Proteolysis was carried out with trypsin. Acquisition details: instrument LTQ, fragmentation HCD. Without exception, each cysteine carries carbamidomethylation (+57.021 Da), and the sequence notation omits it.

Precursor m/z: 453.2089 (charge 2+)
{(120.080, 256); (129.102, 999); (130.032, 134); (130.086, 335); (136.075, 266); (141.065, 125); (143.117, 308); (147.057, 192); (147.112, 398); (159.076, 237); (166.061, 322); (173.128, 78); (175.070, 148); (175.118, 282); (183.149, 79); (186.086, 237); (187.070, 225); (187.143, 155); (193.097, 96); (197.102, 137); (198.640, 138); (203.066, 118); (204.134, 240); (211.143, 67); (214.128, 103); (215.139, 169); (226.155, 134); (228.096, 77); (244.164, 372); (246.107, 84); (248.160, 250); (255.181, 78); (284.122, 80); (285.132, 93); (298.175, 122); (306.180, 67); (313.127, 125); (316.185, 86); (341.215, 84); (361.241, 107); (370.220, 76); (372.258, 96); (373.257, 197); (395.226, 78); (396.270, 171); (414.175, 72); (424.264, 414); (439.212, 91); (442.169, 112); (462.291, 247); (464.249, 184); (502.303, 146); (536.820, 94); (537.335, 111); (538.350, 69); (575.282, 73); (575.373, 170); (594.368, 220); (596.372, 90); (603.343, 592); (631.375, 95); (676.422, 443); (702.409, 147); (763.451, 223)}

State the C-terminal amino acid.
Lysine [K].

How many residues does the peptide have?
A total of 7 residues.

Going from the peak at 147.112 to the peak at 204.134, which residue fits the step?
The residue matching the gap of 57.022 is glycine (G), residue mass 57.021.

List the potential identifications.
(fo)-HFEPYGK
Conf.: 0.85

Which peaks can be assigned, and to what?
  120.08 imm(F)
  129.10 y1-H2O
  130.09 y1-NH3
  136.08 imm(Y)
  147.11 y1
  166.06 b1
  204.13 y2
  285.13 a2
  313.13 b2
  414.18 a3
  442.17 b3
  464.25 y4
  575.28 y5-H2O

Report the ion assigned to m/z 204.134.
The annotation at m/z 204.134 is y2, which stands for the last 2 residues (GK), charge 1+.

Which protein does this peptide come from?
Serine/arginine-rich splicing factor RS40 (RS40, P92965), residues 117 to 123 (other genes whose proteins hold it: 13).

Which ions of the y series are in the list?
y1, y2 and y4.